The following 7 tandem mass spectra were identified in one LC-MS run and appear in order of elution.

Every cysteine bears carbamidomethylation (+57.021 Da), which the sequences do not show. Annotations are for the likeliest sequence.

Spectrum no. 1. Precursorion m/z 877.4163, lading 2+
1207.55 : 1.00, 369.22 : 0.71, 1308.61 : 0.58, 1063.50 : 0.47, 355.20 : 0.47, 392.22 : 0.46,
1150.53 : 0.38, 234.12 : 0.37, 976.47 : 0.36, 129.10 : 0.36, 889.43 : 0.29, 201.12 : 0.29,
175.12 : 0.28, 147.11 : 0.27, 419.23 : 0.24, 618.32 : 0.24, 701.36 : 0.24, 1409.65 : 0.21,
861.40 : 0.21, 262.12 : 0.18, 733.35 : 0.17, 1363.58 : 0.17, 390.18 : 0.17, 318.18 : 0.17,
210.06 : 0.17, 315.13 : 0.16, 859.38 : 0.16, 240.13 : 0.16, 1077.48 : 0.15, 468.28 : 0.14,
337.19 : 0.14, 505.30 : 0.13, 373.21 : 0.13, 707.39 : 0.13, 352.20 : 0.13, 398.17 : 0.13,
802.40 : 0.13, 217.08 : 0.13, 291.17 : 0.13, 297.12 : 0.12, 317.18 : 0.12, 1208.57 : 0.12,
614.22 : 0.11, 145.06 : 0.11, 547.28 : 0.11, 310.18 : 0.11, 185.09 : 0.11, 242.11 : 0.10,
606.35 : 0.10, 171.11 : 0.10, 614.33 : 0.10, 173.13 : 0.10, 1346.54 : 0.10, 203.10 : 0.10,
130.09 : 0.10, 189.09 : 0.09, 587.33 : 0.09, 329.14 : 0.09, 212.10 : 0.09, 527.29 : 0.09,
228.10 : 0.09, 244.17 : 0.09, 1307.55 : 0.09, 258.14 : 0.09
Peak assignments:
* 145.06 = int SG
* 173.13 = a2
* 175.12 = y1
* 185.09 = int TT-18
* 189.09 = int ST
* 201.12 = b2
* 203.10 = int TT
* 240.13 = b3-18
* 258.14 = b3
* 352.20 = y3-17
* 369.22 = y3
* 527.29 = y5
* 614.33 = y6
* 701.36 = y7
* 802.40 = y8
* 889.43 = y9
* 976.47 = y10
* 1063.50 = y11
* 1150.53 = y12
* 1207.55 = y13
* 1308.61 = y14
* 1409.65 = y15
Peptide call: LSGSTTGSSSSTSSSAPPR, 0.99

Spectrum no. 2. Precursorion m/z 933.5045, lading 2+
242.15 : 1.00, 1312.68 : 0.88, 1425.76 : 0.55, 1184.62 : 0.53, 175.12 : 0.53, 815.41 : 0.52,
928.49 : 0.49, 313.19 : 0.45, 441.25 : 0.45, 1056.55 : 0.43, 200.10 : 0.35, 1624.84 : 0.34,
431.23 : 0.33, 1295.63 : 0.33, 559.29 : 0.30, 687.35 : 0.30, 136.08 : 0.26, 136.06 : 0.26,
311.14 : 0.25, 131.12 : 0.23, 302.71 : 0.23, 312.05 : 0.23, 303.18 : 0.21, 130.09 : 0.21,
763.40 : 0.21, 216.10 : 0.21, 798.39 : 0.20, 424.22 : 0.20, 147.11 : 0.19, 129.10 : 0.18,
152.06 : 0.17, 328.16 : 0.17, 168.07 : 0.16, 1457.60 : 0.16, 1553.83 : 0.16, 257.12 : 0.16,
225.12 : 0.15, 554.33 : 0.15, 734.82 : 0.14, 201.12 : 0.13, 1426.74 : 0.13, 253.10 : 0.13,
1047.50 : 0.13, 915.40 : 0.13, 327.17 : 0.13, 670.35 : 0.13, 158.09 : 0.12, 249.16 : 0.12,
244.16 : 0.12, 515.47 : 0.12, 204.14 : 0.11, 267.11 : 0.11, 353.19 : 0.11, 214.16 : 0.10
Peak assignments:
* 158.09 = y1-17
* 175.12 = y1
* 200.10 = int QA
* 214.16 = a2
* 225.12 = b2-17
* 242.15 = b2
* 257.12 = int QQ
* 303.18 = y2
* 313.19 = b3
* 328.16 = int QAQ
* 424.22 = b4-17
* 431.23 = y3
* 441.25 = b4
* 554.33 = b5
* 559.29 = y4
* 687.35 = y5
* 798.39 = y6-17
* 815.41 = y6
* 928.49 = y7
* 1056.55 = y8
* 1184.62 = y9
* 1295.63 = y10-17
* 1312.68 = y10
* 1425.76 = y11
* 1553.83 = y12
* 1624.84 = y13
Peptide call: IQAQIQQQIQQQQQR, 0.99

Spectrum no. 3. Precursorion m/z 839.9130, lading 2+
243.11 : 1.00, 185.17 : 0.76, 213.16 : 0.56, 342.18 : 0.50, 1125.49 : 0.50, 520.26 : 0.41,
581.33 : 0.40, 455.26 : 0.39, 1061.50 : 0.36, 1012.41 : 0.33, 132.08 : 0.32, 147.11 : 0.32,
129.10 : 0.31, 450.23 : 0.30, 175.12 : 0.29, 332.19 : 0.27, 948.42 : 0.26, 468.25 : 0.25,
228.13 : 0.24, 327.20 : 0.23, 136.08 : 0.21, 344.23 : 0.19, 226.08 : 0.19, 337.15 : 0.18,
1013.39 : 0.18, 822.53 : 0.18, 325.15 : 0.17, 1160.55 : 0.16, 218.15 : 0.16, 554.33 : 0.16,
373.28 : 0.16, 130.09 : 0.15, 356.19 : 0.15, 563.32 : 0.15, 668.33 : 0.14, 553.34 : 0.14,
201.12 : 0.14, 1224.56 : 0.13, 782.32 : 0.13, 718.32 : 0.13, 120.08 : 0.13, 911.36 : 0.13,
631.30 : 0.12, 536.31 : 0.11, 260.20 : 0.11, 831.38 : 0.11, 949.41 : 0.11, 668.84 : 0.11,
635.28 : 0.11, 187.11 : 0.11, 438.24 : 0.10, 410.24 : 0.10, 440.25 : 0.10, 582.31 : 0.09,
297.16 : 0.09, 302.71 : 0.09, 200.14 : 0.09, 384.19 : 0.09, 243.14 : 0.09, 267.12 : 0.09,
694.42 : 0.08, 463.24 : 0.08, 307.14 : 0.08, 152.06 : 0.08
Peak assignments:
* 129.10 = y1-18
* 130.09 = y1-17
* 147.11 = y1
* 185.17 = a2
* 200.14 = y2-18
* 201.12 = y2-17
* 213.16 = b2
* 218.15 = y2
* 327.20 = b3
* 332.19 = y3
* 342.18 = int NQV
* 356.19 = int INQ
* 438.24 = b4-17
* 455.26 = b4
* 463.24 = y4
* 520.26 = y5
* 554.33 = b5
* 635.28 = y6
* 718.32 = y7-64
* 782.32 = y7
* 911.36 = y8
* 1012.41 = y9
* 1061.50 = y10-64
* 1125.49 = y10
* 1224.56 = y11
Peptide call: VINQVLTEM[+15.9949]DGMNAK, 0.99

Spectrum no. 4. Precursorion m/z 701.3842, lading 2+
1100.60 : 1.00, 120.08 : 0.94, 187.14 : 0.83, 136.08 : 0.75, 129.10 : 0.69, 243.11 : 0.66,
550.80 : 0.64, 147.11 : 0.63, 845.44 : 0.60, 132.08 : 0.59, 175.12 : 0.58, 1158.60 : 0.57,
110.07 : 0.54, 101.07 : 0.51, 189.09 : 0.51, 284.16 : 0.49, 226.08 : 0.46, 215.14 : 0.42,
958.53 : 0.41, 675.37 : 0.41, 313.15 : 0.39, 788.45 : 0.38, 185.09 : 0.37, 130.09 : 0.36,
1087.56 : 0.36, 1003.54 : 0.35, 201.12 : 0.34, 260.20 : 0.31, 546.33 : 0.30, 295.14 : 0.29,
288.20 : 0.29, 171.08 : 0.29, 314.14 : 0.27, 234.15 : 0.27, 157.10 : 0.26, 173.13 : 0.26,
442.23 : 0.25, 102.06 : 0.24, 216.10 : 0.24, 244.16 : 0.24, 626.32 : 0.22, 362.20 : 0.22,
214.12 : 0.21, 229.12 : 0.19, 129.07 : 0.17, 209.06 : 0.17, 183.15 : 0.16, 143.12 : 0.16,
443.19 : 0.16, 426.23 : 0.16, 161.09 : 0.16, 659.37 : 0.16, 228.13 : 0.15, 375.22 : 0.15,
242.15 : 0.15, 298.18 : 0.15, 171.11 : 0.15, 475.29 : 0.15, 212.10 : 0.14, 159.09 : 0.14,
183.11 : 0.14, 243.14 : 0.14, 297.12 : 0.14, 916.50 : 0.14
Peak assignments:
* 101.07 = Imm-Q
* 102.06 = Imm-E
* 129.10 = y1-18
* 130.09 = y1-17
* 147.11 = y1
* 161.09 = a2
* 171.08 = b2-18
* 189.09 = b2
* 234.15 = y2
* 284.16 = b3-18
* 295.14 = int PSQ-18
* 298.18 = int SIP
* 313.15 = int PSQ
* 362.20 = y3
* 426.23 = int IPSQ
* 442.23 = int QIEA
* 475.29 = y4
* 546.33 = y5
* 550.80 = y10^2
* 675.37 = y6
* 788.45 = y7
* 916.50 = y8
* 1003.54 = y9
* 1100.60 = y10
Peptide call: TSIPSQIEALQSK, 0.99

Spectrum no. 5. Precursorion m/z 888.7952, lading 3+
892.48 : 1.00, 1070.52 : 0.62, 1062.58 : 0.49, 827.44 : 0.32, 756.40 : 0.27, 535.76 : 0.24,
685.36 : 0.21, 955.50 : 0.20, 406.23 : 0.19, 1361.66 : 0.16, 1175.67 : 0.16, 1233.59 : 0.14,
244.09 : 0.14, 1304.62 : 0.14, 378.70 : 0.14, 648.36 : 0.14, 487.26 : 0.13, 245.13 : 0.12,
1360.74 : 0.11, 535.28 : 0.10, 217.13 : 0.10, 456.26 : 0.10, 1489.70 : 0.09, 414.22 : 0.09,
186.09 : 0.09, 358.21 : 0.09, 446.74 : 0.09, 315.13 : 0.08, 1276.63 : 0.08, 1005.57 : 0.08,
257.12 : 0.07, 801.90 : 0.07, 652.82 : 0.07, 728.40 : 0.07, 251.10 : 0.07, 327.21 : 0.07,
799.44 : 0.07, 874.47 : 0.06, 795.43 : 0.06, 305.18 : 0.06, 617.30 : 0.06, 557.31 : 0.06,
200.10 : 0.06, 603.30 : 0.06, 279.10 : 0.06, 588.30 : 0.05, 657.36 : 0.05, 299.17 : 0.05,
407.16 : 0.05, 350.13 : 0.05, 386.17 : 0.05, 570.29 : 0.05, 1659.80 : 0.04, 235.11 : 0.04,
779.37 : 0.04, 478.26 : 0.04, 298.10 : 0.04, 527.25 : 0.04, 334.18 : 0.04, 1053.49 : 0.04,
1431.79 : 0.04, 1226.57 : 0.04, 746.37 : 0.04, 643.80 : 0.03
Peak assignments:
* 186.09 = int GQ
* 200.10 = int QA
* 217.13 = int PF-28
* 235.11 = int YA
* 244.09 = int QD
* 245.13 = int PF
* 251.10 = int DY-28
* 257.12 = int AGQ
* 279.10 = int DY
* 299.17 = int GQL
* 305.18 = y3
* 315.13 = int AQD
* 327.21 = b3
* 334.18 = b6-18^2
* 350.13 = int DYA
* 358.21 = int IPF
* 378.70 = b7^2
* 386.17 = int AAQD
* 406.23 = y4
* 407.16 = int QDY
* 414.22 = b8^2
* 446.74 = y8^2
* 456.26 = b4
* 487.26 = int PFLE
* 527.25 = b10-17^2
* 535.76 = b10^2
* 557.31 = b5
* 588.30 = int PFLET
* 617.30 = b11^2
* 643.80 = b12-18^2
* 648.36 = y6
* 652.82 = b12^2
* 685.36 = b6
* 756.40 = b7
* 795.43 = y7
* 799.44 = a8
* 801.90 = b15^2
* 827.44 = b8
* 874.47 = y8-18
* 892.48 = y8
* 955.50 = b9
* 1005.57 = y9
* 1053.49 = b10-17
* 1062.58 = y10
* 1070.52 = b10
* 1175.67 = y11
* 1233.59 = b11
* 1276.63 = a12
* 1304.62 = b12
* 1360.74 = y13
* 1431.79 = y14
* 1489.70 = b14
* 1659.80 = b16
Peptide call: RAVETQAAQDYAGQLGIPFLETSAK, 0.99

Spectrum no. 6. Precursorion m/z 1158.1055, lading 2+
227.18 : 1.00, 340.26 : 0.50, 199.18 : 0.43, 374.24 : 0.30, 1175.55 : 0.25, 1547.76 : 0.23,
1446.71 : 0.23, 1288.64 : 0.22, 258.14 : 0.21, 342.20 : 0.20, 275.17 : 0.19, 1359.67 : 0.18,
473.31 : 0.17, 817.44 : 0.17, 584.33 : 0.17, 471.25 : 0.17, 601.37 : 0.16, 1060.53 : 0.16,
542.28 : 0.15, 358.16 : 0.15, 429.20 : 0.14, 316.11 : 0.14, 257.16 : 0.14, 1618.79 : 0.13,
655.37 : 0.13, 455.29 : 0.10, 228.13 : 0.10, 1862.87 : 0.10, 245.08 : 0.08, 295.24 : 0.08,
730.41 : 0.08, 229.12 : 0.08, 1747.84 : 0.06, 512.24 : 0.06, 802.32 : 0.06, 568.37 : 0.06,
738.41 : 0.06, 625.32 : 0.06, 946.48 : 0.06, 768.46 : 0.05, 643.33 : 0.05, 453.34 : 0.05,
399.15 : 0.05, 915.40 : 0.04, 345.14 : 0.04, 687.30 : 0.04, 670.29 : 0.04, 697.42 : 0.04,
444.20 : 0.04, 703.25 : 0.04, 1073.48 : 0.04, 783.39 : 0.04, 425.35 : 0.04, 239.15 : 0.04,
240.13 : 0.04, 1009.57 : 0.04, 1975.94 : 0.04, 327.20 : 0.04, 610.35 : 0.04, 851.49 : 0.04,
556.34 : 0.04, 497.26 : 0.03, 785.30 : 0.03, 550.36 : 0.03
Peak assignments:
* 199.18 = a2
* 227.18 = b2
* 228.13 = int QV
* 229.12 = int LD
* 245.08 = int DE
* 257.16 = y2-18
* 258.14 = y2-17
* 275.17 = y2
* 316.11 = int DEA
* 327.20 = int QVV
* 340.26 = b3
* 342.20 = int LLD
* 345.14 = int SEQ
* 358.16 = int LDE
* 374.24 = y3
* 425.35 = a4
* 429.20 = int LDEA
* 453.34 = b4
* 455.29 = int LLLD
* 471.25 = int LLDE
* 473.31 = y4
* 550.36 = b5-18
* 568.37 = b5
* 601.37 = y5
* 697.42 = b6
* 730.41 = y6
* 768.46 = b7
* 817.44 = y7
* 851.49 = b8-18
* 946.48 = y8
* 1009.57 = b10-18
* 1060.53 = y9
* 1175.55 = y10
* 1288.64 = y11
* 1359.67 = y12
* 1446.71 = y13
* 1547.76 = y14
* 1618.79 = y15
* 1747.84 = y16
* 1862.87 = y17
* 1975.94 = y18
Peptide call: ILLLDEATSALDNESEQVVQK, 0.99

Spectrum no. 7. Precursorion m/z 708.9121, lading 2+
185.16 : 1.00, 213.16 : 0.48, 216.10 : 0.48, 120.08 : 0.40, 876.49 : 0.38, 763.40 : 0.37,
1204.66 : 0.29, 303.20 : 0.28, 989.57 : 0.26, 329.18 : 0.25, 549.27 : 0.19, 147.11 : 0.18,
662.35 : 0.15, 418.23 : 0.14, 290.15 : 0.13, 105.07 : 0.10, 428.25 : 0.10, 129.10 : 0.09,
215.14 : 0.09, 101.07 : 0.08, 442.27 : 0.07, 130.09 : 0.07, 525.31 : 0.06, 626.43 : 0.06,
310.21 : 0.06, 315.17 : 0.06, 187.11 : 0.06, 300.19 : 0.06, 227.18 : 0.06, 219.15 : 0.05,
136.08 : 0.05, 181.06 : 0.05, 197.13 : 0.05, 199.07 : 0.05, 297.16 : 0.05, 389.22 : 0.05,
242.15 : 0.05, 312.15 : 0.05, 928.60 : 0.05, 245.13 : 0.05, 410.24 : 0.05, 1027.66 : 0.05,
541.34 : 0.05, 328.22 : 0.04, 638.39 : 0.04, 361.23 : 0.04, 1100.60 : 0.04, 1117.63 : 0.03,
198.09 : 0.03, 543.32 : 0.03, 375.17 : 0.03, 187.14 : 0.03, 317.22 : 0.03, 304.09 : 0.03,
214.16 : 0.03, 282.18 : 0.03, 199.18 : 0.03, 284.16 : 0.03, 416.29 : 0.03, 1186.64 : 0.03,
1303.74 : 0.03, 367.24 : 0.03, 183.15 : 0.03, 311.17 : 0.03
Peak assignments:
* 101.07 = Imm-Q
* 129.10 = y1-18
* 130.09 = y1-17
* 147.11 = y1
* 185.16 = a2
* 187.11 = int VS
* 187.14 = int LT-28
* 197.13 = int LT-18
* 198.09 = int SQ-18
* 199.18 = int LL-28
* 213.16 = b2
* 214.16 = int QL-28
* 215.14 = int LT
* 216.10 = int SQ
* 227.18 = int LL
* 242.15 = int QL
* 282.18 = b3-18
* 297.16 = int VSQ-18
* 300.19 = b3
* 303.20 = y3
* 304.09 = int MDG
* 310.21 = int LLT-18
* 311.17 = int SQL-18
* 315.17 = int VSQ
* 328.22 = int LLT
* 329.18 = int SQL
* 410.24 = b4-18
* 418.23 = y4
* 428.25 = b4
* 442.27 = int SQLL
* 541.34 = b5
* 549.27 = y5
* 662.35 = y6
* 763.40 = y7
* 876.49 = y8
* 989.57 = y9
* 1100.60 = y10-17
* 1117.63 = y10
* 1186.64 = y11-18
* 1204.66 = y11
* 1303.74 = y12
Peptide call: IVSQLLTLMDGVK, 0.99

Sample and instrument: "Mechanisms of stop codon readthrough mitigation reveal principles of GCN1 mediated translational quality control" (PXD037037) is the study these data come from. Species in the dataset: Caenorhabditis elegans and Homo sapiens. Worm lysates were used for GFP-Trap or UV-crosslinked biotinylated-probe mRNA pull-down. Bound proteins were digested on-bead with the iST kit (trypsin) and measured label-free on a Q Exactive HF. Enzyme used for proteolysis: trypsin. These are HCD spectra acquired on Q Exactive HF.